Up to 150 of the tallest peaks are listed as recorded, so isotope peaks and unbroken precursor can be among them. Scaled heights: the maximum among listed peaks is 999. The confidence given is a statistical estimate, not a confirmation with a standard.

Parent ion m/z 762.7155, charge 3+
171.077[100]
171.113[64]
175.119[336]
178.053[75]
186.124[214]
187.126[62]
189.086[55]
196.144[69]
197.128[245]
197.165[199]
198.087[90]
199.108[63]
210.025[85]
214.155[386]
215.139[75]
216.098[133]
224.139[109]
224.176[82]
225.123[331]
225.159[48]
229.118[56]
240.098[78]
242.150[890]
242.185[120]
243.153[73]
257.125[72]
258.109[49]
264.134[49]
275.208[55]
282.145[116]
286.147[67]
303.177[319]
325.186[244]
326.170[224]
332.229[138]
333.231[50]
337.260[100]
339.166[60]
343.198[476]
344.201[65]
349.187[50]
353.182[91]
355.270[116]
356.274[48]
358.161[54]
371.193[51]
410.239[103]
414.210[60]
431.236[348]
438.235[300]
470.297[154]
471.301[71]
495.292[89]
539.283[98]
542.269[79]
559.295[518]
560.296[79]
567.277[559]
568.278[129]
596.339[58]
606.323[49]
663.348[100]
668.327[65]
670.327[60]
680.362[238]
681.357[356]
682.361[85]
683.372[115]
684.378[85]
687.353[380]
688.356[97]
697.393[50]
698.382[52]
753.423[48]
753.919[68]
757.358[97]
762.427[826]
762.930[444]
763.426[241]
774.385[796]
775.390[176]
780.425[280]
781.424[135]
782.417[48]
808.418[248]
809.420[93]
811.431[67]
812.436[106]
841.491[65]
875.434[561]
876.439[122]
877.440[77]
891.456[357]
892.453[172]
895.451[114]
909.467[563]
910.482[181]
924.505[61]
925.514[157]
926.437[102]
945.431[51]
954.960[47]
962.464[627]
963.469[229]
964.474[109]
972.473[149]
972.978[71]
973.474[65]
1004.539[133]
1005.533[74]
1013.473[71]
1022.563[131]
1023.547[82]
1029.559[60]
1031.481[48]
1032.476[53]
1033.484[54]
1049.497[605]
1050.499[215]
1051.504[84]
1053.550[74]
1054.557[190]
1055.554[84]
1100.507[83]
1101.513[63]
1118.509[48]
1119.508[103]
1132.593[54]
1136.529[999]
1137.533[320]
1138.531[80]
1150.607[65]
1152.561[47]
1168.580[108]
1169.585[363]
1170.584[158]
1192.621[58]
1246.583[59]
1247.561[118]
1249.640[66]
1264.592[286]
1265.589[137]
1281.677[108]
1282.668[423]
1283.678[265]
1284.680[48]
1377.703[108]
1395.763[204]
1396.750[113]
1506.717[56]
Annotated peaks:
| m/z | ion |
|---|---|
| 175.119 | y1 +R |
| 303.177 | y2 +Q |
| 431.236 | y3 +Q |
| 559.295 | y4 +Q |
| 687.353 | y5 +Q |
| 774.385 | y6 +S |
| 875.434 | y7 +T |
| 962.464 | y8 +S |
| 1049.497 | y9 +S |
| 1136.529 | y10 +S |
| 1264.592 | y11 +Q |
| 1506.717 | y13 +EL |
| 972.473 | y18^2 |
| 242.150 | b2 +QL |
| 343.198 | b3 +T |
| 681.357 | b7 |
| 780.425 | b8 +V |
| 909.467 | b9 +E |
| 1150.607 | b11 +LQ |
| 286.147 | y2-NH3 |
| 414.210 | y3-NH3 |
| 542.269 | y4-NH3 |
| 670.327 | y5-NH3 |
| 757.358 | y6-NH3 |
| 945.431 | y8-NH3 |
| 1031.481 | y9-H2O |
| 1032.476 | y9-NH3 |
| 1118.509 | y10-H2O |
| 1119.508 | y10-NH3 |
| 1246.583 | y11-H2O |
| 1247.561 | y11-NH3 |
| 224.139 | b2-H2O |
| 225.123 | b2-NH3 |
| 325.186 | b3-H2O |
| 326.170 | b3-NH3 |
| 606.323 | b6-H2O |
| 663.348 | b7-H2O |
| 891.456 | b9-H2O |
| 1004.539 | b10-H2O |
| 1132.593 | b11-H2O |
| 214.155 | a2 |
| 171.077 | ST-H2O internal |
| 171.113 | TP-CO internal |
| 189.086 | ST internal |
| 197.128 | LT-H2O internal |
| 198.087 | QS-H2O internal |
| 199.108 | TP internal |
| 215.139 | LT internal |
| 216.098 | QS internal |
| 229.118 | VE internal |
| 257.125 | QQ internal |
| 264.134 | PPS-H2O internal |
| 282.145 | PPS internal |
| 339.166 | PPSG internal |
| 353.182 | ELQ-H2O internal |
| 371.193 | ELQ internal |
| 438.235 | PPSGV internal |
| 567.277 | PPSGVE internal |
| 243.153 | b2 13C |
| 344.201 | b3 13C |
| 560.296 | y4 13C |
| 568.278 | PPSGVE internal 13C |
| 682.361 | b7 13C |
| 688.356 | y5 13C |
| 775.390 | y6 13C |
| 781.424 | b8 13C |
| 876.439 | y7 13C |
| 877.440 | y7 13C2 |
| 892.453 | b9-H2O 13C |
| 963.469 | y8 13C |
| 964.474 | y8 13C2 |
| 972.978 | y18^2 13C |
| 973.474 | y18^2 13C2 |
| 1005.533 | b10-H2O 13C |
| 1033.484 | y9-NH3 13C |
| 1050.499 | y9 13C |
| 1051.504 | y9 13C2 |
| 1137.533 | y10 13C |
| 1138.531 | y10 13C2 |
| 1265.589 | y11 13C |
Potential peptides:
#1 QLTPPSGVELQSSSTSQQQQR - 0.99
PTMs: none | Calculated monoisotopic mass: 2285.1248 Da | Mass error: -0.0 ppm | Share of listed intensity explained: 65% | Backbone bonds with an ion: 16 of 20 | Taxon: Leishmania tarentolae | Neutral mass: 2285.125 Da | Residues whose order the peaks leave open: Q1-L2, P4-G7

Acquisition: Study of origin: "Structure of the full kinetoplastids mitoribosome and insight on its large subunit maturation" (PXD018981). Organisms in this study: Leishmania tarentolae and Trypanosoma cruzi cruzi. Proteolysis: trypsin. The fragmentation method was HCD, and the measurements were made on Q Exactive.